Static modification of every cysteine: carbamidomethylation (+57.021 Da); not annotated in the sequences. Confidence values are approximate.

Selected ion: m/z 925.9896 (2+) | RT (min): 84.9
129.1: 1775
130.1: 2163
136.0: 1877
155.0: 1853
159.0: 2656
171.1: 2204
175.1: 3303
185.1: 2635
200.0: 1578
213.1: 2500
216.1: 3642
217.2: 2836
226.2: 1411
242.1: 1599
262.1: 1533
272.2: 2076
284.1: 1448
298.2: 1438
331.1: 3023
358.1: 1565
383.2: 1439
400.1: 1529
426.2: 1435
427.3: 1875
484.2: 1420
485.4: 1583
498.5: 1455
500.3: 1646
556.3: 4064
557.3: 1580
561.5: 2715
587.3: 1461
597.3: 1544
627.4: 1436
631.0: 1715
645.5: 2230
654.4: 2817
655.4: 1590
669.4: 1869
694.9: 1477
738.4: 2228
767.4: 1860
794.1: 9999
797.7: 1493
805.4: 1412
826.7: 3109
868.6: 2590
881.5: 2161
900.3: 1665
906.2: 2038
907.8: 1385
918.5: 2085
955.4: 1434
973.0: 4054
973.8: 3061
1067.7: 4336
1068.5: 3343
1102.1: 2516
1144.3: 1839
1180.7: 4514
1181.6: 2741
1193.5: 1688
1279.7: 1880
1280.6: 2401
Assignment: NTDLQVLGEVLSQAHAR
Certainty: almost certain, 99%
Modified residues: none | Calculated mass: 1849.9646 Da | Mass error: +0.0 ppm | Explained intensity: 27% | Bonds covered: 9 of 16 | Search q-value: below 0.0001 | From protein: Polyketide synthase (pks, Q3L885) | Location: 2803-2819 | Protein's organism: Mycolicibacterium smegmatis | Measured neutral mass: 1849.965 Da
Fragment ions:
129.1: 1775 (unknown)
130.1: 2163 (unknown)
136.0: 1877 (unknown)
155.0: 1853 (unknown)
159.0: 2656 (unknown)
171.1: 2204 (unknown)
175.1: 3303 (y1+)
185.1: 2635 (unknown)
200.0: 1578 (unknown)
213.1: 2500 (unknown)
216.1: 3642 (b2+)
217.2: 2836 (unknown)
226.2: 1411 (unknown)
242.1: 1599 (unknown)
262.1: 1533 (unknown)
272.2: 2076 (unknown)
284.1: 1448 (unknown)
298.2: 1438 (unknown)
331.1: 3023 (b3+)
358.1: 1565 (unknown)
383.2: 1439 (y3+)
400.1: 1529 (unknown)
426.2: 1435 (b4-H2O+)
427.3: 1875 (unknown)
484.2: 1420 (unknown)
485.4: 1583 (unknown)
498.5: 1455 (unknown)
500.3: 1646 (unknown)
556.3: 4064 (unknown)
557.3: 1580 (unknown)
561.5: 2715 (unknown)
587.3: 1461 (unknown)
597.3: 1544 (unknown)
627.4: 1436 (unknown)
631.0: 1715 (unknown)
645.5: 2230 (unknown)
654.4: 2817 (b6-NH3+)
655.4: 1590 (b6-NH3+ isotope)
669.4: 1869 (y6+)
694.9: 1477 (unknown)
738.4: 2228 (unknown)
767.4: 1860 (b7-NH3+)
794.1: 9999 (unknown)
797.7: 1493 (unknown)
805.4: 1412 (unknown)
826.7: 3109 (unknown)
868.6: 2590 (unknown)
881.5: 2161 (y8+)
900.3: 1665 (unknown)
906.2: 2038 (unknown)
907.8: 1385 (unknown)
918.5: 2085 (unknown)
955.4: 1434 (unknown)
973.0: 4054 (unknown)
973.8: 3061 (unknown)
1067.7: 4336 (y10+)
1068.5: 3343 (y10+ isotope)
1102.1: 2516 (unknown)
1144.3: 1839 (unknown)
1180.7: 4514 (y11+)
1181.6: 2741 (y11+ isotope)
1193.5: 1688 (unknown)
1279.7: 1880 (y12+)
1280.6: 2401 (unknown)

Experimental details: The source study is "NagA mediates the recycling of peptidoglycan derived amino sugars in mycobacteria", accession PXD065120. Sample: Mycolicibacterium smegmatis. Sample conditions: material: whole cells; medium: Middlebrook 7H9; time: mid-exponential phase (OD600 0.8); genotype: wild type. The protease used was trypsin. MS used: Orbitrap Fusion. The fragment scans are low resolution (about ±0.5 m/z).